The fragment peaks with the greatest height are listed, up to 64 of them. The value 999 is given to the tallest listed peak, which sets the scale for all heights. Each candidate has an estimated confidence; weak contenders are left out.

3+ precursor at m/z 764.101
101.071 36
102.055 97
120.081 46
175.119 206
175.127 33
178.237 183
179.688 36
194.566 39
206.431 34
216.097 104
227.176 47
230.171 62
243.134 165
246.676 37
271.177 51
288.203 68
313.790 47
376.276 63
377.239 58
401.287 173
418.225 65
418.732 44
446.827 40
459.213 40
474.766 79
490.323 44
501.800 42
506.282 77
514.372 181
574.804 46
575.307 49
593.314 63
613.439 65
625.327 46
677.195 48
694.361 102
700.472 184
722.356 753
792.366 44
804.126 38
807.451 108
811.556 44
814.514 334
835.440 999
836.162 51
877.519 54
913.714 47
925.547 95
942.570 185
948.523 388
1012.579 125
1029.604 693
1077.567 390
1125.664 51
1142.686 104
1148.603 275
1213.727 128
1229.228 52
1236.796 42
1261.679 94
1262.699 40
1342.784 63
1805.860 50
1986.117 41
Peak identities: 175.119 = y1 | 288.203 = y2 | 401.287 = y3 | 514.372 = y4 | 613.439 = y5 | 700.472 = y6 | 814.514 = y7 | 942.570 = y8 | 1029.604 = y9 | 1142.686 = y10 | 1213.727 = y11 | 377.239 = b1 | 506.282 = b2 | 593.314 = b3 | 722.356 = b4 | 835.440 = b5 | 948.523 = b6 | 1077.567 = b7 | 1148.603 = b8 | 1261.679 = b9 | 271.177 = y2-NH3 | 925.547 = y8-NH3 | 1012.579 = y9-NH3 | 1125.664 = y10-NH3 | 575.307 = b3-H2O | 694.361 = a4 | 216.097 = int. SQ | 227.176 = int. IL | 243.134 = int. EI | 101.071 = Imm-Q | 102.055 = Imm-E | 120.081 = Imm-F | 230.171 = cleaved tag
Interpretation: (+229.16)-FESEILEAISQNSVIIIR
Reliability: very strong
Protein: RNA helicase (DHX9, A0ABI7WE28)
Protein positions: 394-411
Taxon: Felis catus
Order not fixed by the main ion series: none

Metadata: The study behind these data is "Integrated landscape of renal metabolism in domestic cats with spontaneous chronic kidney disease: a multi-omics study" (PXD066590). Sampled organism(s): Felis catus. Proteolytic enzyme: trypsin. The mass spectrometer used for acquisition was Orbitrap Fusion Lumos.